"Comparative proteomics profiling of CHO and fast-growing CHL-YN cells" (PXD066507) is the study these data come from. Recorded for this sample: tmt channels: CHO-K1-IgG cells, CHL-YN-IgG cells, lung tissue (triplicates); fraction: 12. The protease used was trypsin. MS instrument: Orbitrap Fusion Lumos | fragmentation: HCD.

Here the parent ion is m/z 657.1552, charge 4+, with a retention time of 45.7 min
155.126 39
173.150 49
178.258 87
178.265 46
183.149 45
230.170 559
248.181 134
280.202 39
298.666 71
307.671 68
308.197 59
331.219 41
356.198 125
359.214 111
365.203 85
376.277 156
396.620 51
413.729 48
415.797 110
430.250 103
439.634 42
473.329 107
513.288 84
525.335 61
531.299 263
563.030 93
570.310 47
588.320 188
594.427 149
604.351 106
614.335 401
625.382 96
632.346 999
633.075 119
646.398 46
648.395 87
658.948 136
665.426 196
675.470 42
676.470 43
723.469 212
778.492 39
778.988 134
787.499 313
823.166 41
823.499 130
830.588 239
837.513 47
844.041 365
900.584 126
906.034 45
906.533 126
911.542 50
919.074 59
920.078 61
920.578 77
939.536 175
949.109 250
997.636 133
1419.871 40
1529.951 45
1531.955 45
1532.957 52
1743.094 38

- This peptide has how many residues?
  It contains 15 residues.

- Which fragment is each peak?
  230.170 [cleaved tag], 308.197 [int(PPI)], 331.219 [a1], 359.214 [b1], 376.277 [y1], 396.620 [y4 3+], 415.797 [y3 2+], 430.250 [b2], 439.634 [y5 3+], 513.288 [b3-H2O], 525.335 [y7 3+], 531.299 [b3], 563.030 [y8 3+], 594.427 [y4 2+], 604.351 [a4], 614.335 [b4-H2O], 632.346 [b4], 633.075 [y10 3+], 658.948 [y5 2+], 665.426 [y11 3+], 723.469 [y6 2+], 778.492 [y7-H2O 2+], 778.988 [y7-NH3 2+], 787.499 [y7 2+], 830.588 [y3], 844.041 [y8 2+], 900.584 [y9 2+], 911.542 [a7], 939.536 [b7], 949.109 [y10 2+], 997.636 [y11 2+]

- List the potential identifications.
  [TMT6plex]-EATTPPIIQEEK[TMT6plex]PK[TMT6plex]K[TMT6plex]
Chance of being right: 99%

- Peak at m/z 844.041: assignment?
  That peak, m/z 844.041, is y8 2+: the last 8 residues (IQEEKPKK), charge 2+.

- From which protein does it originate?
  Protein disulfide-isomerase (Pdia3, Q91Z81), residues 483 to 497; the same sequence is also encoded elsewhere (other genes: 2).